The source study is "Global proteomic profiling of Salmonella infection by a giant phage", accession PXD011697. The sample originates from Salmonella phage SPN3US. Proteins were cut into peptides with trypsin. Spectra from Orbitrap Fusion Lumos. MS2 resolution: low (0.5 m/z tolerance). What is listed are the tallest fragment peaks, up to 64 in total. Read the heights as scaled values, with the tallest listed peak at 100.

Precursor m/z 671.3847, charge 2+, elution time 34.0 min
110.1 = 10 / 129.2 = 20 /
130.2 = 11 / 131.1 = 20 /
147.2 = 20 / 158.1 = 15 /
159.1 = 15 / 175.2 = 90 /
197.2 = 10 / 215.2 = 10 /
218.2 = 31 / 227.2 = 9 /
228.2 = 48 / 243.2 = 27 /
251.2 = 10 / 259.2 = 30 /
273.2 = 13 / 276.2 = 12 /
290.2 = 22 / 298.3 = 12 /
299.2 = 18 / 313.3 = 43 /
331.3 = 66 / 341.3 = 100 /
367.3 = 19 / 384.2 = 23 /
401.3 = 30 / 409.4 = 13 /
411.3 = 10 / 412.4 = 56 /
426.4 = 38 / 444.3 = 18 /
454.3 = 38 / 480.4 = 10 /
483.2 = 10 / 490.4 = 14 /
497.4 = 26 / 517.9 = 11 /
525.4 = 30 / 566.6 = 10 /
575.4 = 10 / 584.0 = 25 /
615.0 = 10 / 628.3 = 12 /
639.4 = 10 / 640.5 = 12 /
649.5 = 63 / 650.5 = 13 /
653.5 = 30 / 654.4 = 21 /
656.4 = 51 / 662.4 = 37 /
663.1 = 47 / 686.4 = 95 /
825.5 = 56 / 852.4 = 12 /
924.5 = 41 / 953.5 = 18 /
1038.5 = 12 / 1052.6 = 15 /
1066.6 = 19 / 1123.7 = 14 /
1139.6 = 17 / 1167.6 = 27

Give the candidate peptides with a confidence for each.
#1 SANQVRPVTLTR (prob. 99%)

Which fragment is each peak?
ion	m/z
a2	131.1
y1-NH3	158.1
y1	175.2
y2-NH3	259.2
b3	273.2
y2	276.2
b4-NH3	384.2
b4	401.3
b5-NH3	483.2
y4	490.4
b6-NH3	639.4
b6	656.4
p-H2O^2	662.4
y6	686.4
b8	852.4
b9	953.5
y9-NH3	1052.6
b10	1066.6
b11	1167.6

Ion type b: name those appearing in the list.
b3, b4, b6, b8, b9, b10 and b11.